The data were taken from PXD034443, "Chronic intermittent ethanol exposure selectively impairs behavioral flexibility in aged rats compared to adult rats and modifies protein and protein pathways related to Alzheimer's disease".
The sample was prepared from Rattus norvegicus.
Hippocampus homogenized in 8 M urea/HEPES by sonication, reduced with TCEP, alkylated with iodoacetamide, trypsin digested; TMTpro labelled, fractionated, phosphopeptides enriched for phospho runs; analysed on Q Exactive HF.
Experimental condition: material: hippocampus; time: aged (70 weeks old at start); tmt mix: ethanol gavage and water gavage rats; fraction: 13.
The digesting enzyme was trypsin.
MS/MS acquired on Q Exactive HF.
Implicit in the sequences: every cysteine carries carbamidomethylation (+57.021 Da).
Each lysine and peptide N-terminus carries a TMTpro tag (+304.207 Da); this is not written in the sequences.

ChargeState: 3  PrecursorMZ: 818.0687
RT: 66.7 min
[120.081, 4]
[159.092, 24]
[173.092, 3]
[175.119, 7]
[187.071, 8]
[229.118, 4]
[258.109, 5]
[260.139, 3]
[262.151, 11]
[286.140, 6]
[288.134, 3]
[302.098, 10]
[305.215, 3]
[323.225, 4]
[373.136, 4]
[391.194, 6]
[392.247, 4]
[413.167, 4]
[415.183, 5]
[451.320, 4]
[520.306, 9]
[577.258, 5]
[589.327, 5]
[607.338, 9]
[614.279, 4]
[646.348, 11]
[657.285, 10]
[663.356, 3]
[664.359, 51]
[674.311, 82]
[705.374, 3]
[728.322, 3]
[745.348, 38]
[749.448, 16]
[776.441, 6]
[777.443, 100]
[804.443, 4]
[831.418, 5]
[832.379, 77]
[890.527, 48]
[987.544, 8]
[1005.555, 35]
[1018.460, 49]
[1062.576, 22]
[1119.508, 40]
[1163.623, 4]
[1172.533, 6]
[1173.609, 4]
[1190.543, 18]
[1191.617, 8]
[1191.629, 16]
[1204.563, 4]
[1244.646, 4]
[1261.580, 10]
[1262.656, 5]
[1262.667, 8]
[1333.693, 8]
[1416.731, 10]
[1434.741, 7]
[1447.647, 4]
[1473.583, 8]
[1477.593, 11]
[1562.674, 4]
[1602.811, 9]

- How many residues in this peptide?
  It has 21 residues.

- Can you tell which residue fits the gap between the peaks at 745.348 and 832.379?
  Taking the difference yields 87.031, in agreement with serine (S), residue mass 87.032.

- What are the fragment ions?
  imm(W) (159.09) | int(AT) (173.09) | y1+ (175.12) | int(GE) (187.07) | int(LD) (229.12) | int(GEA) (258.11) | int(TW-CO) (260.14) | y2+ (262.15) | int(LDG) (286.14) | int(TW) (288.13) | int(DGE) (302.10) | whole tag (305.22) | int(DGEA) (373.14) | y3+ (391.19) | b1+ (392.25) | int(PGEE) (413.17) | int(LDGE) (415.18) | b2+ (520.31) | y5+ (577.26) | b3-H2O+ (589.33) | b3+ (607.34) | b4-H2O+ (646.35) | y6-NH3+ (657.29) | b4+ (664.36) | y6+ (674.31) | y7-NH3+ (728.32) | y7+ (745.35) | a5+ (749.45) | b5+ (777.44) | y8+ (832.38) | b6+ (890.53) | b7-H2O+ (987.54) | b7+ (1005.56) | y9+ (1018.46) | b8+ (1062.58) | y10+ (1119.51) | a9+ (1163.62) | y11-H2O+ (1172.53) | b9-H2O+ (1173.61) | y11+ (1190.54) | b9+ (1191.62) | b10-H2O+ (1244.65) | y12+ (1261.58) | b10+ (1262.66) | b11+ (1333.69) | b12-H2O+ (1416.73) | b12+ (1434.74) | y14+ (1447.65) | y15+ (1562.67) | b13-H2O+ (1602.81)

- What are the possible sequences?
  SQSGILDGEAATWSAPGEESR (confidence 99%)

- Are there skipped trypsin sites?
  No missed sites.

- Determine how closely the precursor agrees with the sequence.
  Error +0.2 ppm vs. calculated m/z 818.0686.

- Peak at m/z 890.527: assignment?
  The annotation at m/z 890.527 is b6+, which stands for the first 6 residues (SQSGIL), charge 1+.

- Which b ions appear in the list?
  b1, b2, b3, b4, b5, b6, b7, b8, b9, b10, b11 and b12.